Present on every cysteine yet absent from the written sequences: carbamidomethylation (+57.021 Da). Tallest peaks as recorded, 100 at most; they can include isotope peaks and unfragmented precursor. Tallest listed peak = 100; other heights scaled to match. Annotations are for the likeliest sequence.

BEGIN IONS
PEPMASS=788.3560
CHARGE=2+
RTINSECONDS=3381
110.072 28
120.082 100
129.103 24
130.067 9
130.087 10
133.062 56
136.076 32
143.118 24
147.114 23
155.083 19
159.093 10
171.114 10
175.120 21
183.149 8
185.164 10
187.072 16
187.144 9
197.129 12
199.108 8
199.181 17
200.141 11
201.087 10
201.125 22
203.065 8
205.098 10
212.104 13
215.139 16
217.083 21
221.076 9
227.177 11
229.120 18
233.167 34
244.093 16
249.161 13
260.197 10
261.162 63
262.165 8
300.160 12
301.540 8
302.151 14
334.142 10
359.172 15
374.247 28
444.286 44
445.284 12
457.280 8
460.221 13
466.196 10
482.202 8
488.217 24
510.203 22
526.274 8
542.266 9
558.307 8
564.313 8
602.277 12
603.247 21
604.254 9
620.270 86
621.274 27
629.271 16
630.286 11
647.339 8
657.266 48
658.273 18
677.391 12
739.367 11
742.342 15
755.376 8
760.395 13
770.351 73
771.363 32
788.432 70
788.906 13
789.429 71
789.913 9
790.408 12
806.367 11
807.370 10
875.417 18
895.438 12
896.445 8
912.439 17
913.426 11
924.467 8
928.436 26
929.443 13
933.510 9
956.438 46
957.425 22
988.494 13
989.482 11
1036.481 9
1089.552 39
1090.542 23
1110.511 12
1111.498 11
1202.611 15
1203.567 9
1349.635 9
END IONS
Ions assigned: y1 133.062, y4 466.196, y6 620.270, y7 806.367, y10 1203.567, y10^2 602.277, b5 510.203, b6 657.266, b7 770.351, b8 956.438, b10 1110.511, y2-H2O 244.093, y6-NH3 603.247, a2 217.083, a5 482.202, a6 629.271, a8 928.436, internal PGF 302.151, internal FGE 334.142, internal PGFG 359.172, internal PGFGE 488.217, imm(H) 110.072, imm(F) 120.082, imm(W) 159.093, y6-NH3 M+1 604.254, y6 M+1 621.274, b6 M+1 658.273, y7 M+1 807.370, a8 M+1 929.443
Best hit: DEAGHFLWPGFGEN
Conf.: almost certain, 99%
Alternatives: none close
PTMs: none | Formula: C73H94N18O22 | Matched intensity: 39% | Cleavages seen: 7 of 13 | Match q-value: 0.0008 | From protein: Phosphoenolpyruvate carboxykinase [GTP], mitochondrial (PCK2, Q16822) | Protein positions: 538-551 | Specificity: one end was not made by the enzyme

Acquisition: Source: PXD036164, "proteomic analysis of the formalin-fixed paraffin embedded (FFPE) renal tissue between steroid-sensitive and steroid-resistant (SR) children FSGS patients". The sample derives from Homo sapiens. The sample: material: kidney biopsy, formalin-fixed paraffin-embedded; clinical group: focal segmental glomerulosclerosis (children). Digestion of the proteins employed trypsin. Instrument = Q Exactive HF; fragmentation = HCD.